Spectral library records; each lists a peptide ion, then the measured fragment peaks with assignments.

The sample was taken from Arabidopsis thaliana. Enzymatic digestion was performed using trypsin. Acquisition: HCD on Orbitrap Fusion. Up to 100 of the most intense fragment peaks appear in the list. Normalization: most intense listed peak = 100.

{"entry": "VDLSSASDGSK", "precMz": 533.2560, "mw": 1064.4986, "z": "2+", "data": [[82.035, 4], [84.082, 7, "immonium K-NH3"], [86.097, 62, "immonium L/I"], [129.104, 14, "y1-H2O"], [130.087, 6, "y1-NH3"], [136.077, 4], [147.115, 12, "y1"], [169.100, 17], [175.121, 5], [181.626, 16], [187.110, 23, "a2"], [198.125, 4], [201.126, 16, "internal LS"], [215.106, 47, "b2"], [226.122, 5], [234.148, 18, "y2"], [291.171, 25, "y3"], [298.145, 5], [328.192, 9, "b3"], [334.647, 4], [388.193, 4, "y4-H2O"], [396.407, 4], [397.216, 5, "b4-H2O"], [406.196, 5, "y4"], [420.228, 5], [493.234, 19, "y5"], [511.213, 10], [524.255, 4, "precursor-H2O++"], [564.272, 17, "y6"], [600.141, 4], [638.354, 5], [651.305, 63, "y7"], [702.320, 5], [720.316, 6], [724.461, 4], [725.458, 9], [738.339, 100, "y8"], [851.426, 49, "y9"], [966.456, 31, "y10"]]}
Conf.: 0.99

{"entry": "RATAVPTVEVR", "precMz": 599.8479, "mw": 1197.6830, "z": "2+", "data": [[95.938, 4], [110.071, 8], [129.102, 19], [140.079, 7], [144.356, 7], [152.779, 8], [157.108, 15, "y1-H2O"], [175.118, 36, "y1"], [176.346, 8], [181.588, 7], [181.626, 38], [187.858, 8], [193.366, 7], [195.846, 8], [274.187, 100, "y2"], [499.299, 22, "b5"], [526.302, 10], [577.835, 19], [590.842, 23, "precursor-H2O++"], [591.334, 92, "precursor-NH3++"], [595.286, 14], [697.403, 11, "b7"], [700.397, 25, "y6"], [796.469, 13, "b8"], [897.517, 28, "a9"], [925.508, 83, "b9"], [1024.582, 16, "b10"], [1042.582, 21, "y10"]]}
Conf.: 0.99

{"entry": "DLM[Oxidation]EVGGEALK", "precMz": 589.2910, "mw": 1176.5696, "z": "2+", "data": [[84.080, 5, "immonium K-NH3"], [86.096, 10, "immonium L/I"], [99.317, 2], [113.989, 2], [120.081, 3], [126.573, 3], [126.624, 3], [129.102, 10, "y1-H2O"], [130.086, 8, "y1-NH3"], [135.358, 2], [141.102, 3], [145.408, 3], [147.112, 16, "y1"], [157.134, 3, "internal AL-CO"], [180.101, 4], [181.617, 6], [181.636, 14], [183.113, 4], [185.129, 5, "internal AL"], [201.123, 77, "a2"], [209.341, 3], [213.088, 6], [228.133, 3], [229.118, 21, "b2"], [242.187, 3, "y2-H2O"], [243.115, 4], [244.094, 4, "internal GGE"], [249.091, 10, "internal M[Oxidation]E-CO"], [257.013, 3], [258.109, 5, "internal GEA"], [259.075, 5, "internal M[Oxidation]E-H2O"], [260.197, 16, "y2"], [277.086, 31, "internal M[Oxidation]E"], [308.465, 3], [310.853, 3], [312.156, 11, "b3-CH4SO"], [315.131, 12, "internal GGEA"], [331.235, 17, "y3"], [358.144, 14, "b3-H2O"], [376.155, 40, "b3"], [383.674, 3], [400.158, 4], [400.220, 5], [418.166, 5], [443.238, 26, "y9-CH4SO++"], [457.228, 12], [475.238, 17, "y9++"], [505.196, 17, "b4"], [506.414, 4], [517.302, 11, "y5"], [540.268, 4, "b5-CH4SO"], [544.786, 4], [548.284, 6], [557.295, 18, "y6-NH3"], [574.321, 100, "y6"], [653.610, 4], [673.390, 67, "y7"], [784.423, 14, "y8-H2O"], [802.433, 72, "y8"], [812.421, 5], [819.468, 4], [858.458, 4], [885.468, 20, "y9-CH4SO"], [949.466, 27, "y9"]]}
Conf.: 0.99